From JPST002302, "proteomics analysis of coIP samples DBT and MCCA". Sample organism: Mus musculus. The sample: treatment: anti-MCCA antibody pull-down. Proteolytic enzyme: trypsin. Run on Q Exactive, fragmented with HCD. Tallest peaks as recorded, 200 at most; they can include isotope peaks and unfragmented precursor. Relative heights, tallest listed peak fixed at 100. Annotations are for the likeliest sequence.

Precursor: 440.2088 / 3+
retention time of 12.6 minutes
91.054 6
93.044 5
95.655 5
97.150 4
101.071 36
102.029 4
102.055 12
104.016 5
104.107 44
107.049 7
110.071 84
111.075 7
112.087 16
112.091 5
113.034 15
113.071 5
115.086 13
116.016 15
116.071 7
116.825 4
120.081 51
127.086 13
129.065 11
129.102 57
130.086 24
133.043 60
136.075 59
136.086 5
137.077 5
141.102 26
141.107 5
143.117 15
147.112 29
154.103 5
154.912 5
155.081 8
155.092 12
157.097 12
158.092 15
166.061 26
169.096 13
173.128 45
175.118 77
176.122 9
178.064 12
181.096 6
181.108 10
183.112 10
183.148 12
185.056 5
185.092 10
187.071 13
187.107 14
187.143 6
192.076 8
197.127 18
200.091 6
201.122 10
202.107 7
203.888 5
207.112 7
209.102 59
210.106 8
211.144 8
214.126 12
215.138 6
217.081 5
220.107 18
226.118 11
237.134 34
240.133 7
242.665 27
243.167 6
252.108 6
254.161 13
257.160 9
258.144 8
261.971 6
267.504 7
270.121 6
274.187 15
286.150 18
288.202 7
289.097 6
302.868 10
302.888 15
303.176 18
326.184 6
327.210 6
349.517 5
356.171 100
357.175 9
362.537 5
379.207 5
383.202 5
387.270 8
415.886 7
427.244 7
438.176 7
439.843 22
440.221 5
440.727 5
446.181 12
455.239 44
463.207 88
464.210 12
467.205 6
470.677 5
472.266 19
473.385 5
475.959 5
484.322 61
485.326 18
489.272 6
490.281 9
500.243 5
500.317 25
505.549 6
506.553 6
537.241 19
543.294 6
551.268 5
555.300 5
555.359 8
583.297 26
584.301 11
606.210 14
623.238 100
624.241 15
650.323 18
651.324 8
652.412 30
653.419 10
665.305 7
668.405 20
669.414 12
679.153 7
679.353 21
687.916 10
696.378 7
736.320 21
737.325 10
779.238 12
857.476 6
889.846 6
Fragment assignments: 101.071 (imm Q); 110.071 (imm H); 111.075 (imm H 13C); 112.087 (imm R-NH3); 120.081 (imm F); 133.043 (imm C(cam)); 158.092 (y1-NH3); 175.118 (y1); 176.122 (y1 13C); 181.108 (a2); 209.102 (b2); 210.106 (b2 13C); 286.150 (y2-NH3); 303.176 (y2); 356.171 (b3); 357.175 (b3 13C); 427.244 (a4); 446.181 (y3-NH3); 455.239 (b4); 463.207 (y3); 464.210 (y3 13C); 555.300 (a5); 583.297 (b5); 584.301 (b5 13C); 606.210 (y4-NH3); 623.238 (y4); 624.241 (y4 13C); 679.353 (b6-NH3); 696.378 (b6); 736.320 (y5); 737.325 (y5 13C)
Suggested sequence: AHFVQLC(+57.02)C(+57.02)QR
Assignment confidence: confident
Competing matches: n/a
Calculated monoisotopic mass: 1317.6070 Da
Matched intensity: 41%
Cleavages seen: 8 of 9
Protein's organism: Mus musculus
Measured neutral mass: 1317.605 Da
Specificity: one end was not made by the enzyme
Order not shown by the fragments: A1-H2